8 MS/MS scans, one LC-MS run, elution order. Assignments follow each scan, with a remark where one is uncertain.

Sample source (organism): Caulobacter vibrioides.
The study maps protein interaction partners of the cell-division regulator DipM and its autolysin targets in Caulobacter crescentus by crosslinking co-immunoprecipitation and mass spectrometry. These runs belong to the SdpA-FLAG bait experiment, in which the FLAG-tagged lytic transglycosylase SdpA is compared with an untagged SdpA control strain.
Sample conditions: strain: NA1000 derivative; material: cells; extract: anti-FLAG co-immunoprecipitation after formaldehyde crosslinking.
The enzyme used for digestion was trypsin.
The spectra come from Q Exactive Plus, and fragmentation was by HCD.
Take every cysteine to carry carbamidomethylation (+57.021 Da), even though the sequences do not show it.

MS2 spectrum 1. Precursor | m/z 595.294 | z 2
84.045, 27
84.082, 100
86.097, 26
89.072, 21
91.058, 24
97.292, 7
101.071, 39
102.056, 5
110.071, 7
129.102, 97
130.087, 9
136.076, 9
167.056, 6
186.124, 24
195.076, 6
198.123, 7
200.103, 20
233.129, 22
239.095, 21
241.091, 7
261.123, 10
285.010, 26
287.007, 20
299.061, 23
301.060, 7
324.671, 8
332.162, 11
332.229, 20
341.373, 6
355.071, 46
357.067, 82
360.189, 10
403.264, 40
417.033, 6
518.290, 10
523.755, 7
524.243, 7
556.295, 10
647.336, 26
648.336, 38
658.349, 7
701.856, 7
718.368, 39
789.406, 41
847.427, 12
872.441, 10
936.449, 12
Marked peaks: none made
ID: not identified
Seems to contain ions of: KSTPYAAQM(ox)AAEDAGKK (3+, m/z 594.96): y3 332.229, y4 403.264, y5 518.290, y6 647.336, b6 648.336, y7 718.368, y8 789.406, b8 847.427, y9 936.449

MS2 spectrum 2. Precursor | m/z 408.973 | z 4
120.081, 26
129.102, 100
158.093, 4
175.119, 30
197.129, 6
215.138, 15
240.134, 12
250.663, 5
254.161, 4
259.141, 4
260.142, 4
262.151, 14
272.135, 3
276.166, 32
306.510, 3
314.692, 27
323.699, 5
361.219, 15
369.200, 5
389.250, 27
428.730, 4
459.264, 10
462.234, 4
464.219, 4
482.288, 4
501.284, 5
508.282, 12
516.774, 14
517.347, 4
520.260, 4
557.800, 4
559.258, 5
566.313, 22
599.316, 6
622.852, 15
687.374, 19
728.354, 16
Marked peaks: none made
ID: not identified

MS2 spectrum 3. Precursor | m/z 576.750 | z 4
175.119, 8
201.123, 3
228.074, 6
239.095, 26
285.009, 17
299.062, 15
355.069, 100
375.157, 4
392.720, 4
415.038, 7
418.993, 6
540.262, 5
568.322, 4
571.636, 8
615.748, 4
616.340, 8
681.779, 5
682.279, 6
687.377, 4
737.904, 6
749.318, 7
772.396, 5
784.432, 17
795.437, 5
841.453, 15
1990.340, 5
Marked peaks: none made
ID: no peptide assigned

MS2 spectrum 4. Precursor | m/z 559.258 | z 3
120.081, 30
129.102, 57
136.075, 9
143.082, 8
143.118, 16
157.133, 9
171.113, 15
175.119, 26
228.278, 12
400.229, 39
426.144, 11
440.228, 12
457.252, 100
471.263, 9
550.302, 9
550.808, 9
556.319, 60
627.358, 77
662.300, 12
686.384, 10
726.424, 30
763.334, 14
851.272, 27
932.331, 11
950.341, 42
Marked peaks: none made
ID: unassigned

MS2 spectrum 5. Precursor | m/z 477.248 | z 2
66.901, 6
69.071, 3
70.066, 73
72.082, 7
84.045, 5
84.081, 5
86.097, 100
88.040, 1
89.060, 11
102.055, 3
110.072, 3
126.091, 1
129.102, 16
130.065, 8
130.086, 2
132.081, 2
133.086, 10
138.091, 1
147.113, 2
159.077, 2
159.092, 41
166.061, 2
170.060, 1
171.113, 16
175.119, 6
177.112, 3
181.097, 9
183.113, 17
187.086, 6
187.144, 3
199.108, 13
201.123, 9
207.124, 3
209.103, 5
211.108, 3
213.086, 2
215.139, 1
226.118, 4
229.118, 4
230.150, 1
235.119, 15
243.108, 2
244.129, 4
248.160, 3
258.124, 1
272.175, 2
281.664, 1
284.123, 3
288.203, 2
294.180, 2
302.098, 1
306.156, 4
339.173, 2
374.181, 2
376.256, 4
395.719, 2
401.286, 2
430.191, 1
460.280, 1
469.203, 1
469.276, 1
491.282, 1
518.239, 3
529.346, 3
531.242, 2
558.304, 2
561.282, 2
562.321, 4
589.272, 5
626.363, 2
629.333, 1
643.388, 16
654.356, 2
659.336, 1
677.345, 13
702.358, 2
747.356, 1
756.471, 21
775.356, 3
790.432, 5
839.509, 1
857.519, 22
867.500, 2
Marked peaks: none made
ID: no reliable match
Seems to contain ions of: PTINQLIR (2+, m/z 477.79): y1 175.119, b2 199.108, y2 288.203, y3 401.286, y4 529.346, y5 643.388, y6 756.471, y7 857.519

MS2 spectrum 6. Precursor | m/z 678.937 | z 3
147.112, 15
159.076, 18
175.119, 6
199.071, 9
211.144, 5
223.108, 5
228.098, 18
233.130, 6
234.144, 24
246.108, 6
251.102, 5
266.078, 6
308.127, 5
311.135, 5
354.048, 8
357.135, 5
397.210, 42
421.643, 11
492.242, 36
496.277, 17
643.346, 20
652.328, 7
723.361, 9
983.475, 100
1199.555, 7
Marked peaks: none made
ID: no peptide assigned

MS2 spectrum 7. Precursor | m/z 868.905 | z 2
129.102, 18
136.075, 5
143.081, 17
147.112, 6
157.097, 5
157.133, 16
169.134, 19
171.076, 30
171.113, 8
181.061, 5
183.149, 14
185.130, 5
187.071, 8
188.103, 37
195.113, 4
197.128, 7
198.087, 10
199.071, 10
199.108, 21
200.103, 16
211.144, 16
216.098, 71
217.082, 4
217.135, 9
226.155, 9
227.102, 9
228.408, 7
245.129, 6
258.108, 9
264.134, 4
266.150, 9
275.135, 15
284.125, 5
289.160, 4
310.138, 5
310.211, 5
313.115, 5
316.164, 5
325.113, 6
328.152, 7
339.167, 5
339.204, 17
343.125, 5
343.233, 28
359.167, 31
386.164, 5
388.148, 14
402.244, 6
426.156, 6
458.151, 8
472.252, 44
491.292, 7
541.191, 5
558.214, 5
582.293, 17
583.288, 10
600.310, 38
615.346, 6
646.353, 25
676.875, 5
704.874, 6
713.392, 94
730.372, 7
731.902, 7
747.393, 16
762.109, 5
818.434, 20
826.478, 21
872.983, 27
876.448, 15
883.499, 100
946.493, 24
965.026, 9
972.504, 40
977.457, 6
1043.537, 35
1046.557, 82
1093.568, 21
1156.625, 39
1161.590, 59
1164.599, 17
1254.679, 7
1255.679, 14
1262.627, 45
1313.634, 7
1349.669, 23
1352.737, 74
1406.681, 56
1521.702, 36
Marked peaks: none made
ID: not identified
Seems to contain ions of: TPEPFAFQATPSTSVR (2+, m/z 868.43): b2 199.108, b3 328.152, y6 646.353, y8 818.434, y9 946.493, y10 1093.568, y11 1164.599

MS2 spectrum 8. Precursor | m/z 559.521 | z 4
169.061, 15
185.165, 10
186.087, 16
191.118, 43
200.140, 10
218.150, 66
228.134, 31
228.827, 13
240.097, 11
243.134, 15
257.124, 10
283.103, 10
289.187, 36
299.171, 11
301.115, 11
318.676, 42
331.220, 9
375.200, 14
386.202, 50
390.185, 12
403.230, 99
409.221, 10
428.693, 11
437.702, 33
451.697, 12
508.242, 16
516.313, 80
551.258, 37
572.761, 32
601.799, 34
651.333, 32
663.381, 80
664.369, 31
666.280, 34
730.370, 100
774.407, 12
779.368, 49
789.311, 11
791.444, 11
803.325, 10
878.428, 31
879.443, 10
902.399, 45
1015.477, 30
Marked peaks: none made
ID: no reliable match